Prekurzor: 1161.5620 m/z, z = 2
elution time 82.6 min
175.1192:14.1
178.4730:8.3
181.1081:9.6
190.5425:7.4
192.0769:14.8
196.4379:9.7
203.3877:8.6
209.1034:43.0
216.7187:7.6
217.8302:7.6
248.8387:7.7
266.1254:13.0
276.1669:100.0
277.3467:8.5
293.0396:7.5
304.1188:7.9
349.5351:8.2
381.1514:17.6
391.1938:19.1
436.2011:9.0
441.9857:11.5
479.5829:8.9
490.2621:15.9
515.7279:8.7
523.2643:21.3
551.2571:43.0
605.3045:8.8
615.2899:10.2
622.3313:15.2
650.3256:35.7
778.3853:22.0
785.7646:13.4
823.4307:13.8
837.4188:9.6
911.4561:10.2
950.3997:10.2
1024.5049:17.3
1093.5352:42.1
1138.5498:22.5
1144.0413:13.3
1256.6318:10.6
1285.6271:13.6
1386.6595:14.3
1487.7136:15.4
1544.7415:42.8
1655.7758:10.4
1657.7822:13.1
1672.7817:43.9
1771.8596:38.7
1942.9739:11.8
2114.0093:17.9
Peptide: AHGDGLVQGTTFNNSSFVVDTR 0.99
Modifications: none
Elemental formula: C99H152N30O35
Monoisotopic mass: 2321.1036 Da
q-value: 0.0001
Neutral mass: 2321.109 Da
Residues the ladder does not order: A1-H2, G5-L6, N14-S15, S16-V18
Peak identities:
y1: 175.1192
y2: 276.1669
y3: 391.1938
y4: 490.2621
y7: 823.4307
y9: 1024.5049
y10: 1138.5498
y11: 1285.6271
y12: 1386.6595
y13: 1487.7136
y14: 1544.7415
y15: 1672.7817
y16: 1771.8596
y20: 2114.0093
b2: 209.1034
b3: 266.1254
b4: 381.1514
b6: 551.2571
b7: 650.3256
b8: 778.3853
y15-NH3: 1655.7758
a2: 181.1081
a6: 523.2643
a7: 622.3313

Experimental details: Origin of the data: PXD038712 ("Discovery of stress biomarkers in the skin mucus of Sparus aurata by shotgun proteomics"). organism=Sparus aurata. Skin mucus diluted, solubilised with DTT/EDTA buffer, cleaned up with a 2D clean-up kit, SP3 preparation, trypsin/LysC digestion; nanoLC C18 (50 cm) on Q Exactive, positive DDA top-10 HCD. Recorded for this sample: material: skin mucus; treatment: hypoxia. The sample was digested using trypsin. The spectra were recorded on Q Exactive.